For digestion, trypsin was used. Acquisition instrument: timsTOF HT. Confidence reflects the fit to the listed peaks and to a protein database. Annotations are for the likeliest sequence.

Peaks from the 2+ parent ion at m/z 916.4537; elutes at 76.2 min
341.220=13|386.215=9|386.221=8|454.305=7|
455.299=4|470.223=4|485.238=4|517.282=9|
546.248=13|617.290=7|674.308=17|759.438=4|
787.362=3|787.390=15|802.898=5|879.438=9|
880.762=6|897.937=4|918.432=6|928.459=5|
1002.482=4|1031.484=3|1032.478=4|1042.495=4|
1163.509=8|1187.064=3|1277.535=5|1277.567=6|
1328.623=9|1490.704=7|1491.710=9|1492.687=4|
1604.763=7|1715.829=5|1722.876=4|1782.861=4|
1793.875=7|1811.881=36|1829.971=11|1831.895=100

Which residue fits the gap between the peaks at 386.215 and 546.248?
Gap 160.033: cysteine (C) with carbamidomethylation, residue mass 160.031.

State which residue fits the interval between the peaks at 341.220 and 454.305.
The spacing of 113.085 matches leucine or isoleucine (L/I), whose residue mass is 113.084.

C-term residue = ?
R, arginine.

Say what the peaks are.
b3 (341.220), y3 (386.215), b4 (454.305), y4 (546.248), y5 (617.290), y6 (674.308), y7 (787.390), y15^2+ (802.898), y8 (918.432), y11 (1163.509), y12 (1277.567), y14 (1491.710), y15 (1604.763), precursor (1831.895)

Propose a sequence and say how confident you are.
{"LNILTNGGMMLGAC(+57.02)PNR": "very strong, 99%"}

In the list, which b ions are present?
b3 and b4.

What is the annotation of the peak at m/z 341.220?
The peak at m/z 341.220 belongs to b3, i.e. the first 3 residues (LNI), charge 1+.

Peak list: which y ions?
y3, y4, y5, y6, y7, y8, y11, y12, y14 and y15.

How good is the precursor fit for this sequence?
Error +1.4 ppm vs. calculated m/z 916.4524.